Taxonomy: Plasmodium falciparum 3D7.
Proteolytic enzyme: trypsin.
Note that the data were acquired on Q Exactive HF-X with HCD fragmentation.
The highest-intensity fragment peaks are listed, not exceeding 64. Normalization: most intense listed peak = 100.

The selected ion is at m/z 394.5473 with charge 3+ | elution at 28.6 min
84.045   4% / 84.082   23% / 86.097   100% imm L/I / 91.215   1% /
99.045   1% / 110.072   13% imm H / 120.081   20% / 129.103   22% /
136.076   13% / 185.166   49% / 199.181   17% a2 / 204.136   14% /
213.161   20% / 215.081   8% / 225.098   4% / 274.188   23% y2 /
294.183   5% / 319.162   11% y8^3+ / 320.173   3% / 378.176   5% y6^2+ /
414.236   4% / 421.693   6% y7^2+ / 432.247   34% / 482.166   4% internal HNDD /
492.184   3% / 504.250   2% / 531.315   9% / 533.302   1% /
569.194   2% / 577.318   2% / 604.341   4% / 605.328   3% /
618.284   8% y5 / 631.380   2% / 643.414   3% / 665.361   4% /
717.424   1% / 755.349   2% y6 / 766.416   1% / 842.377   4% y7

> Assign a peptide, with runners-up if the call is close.
LIISHNDDVR
Certainty: 99%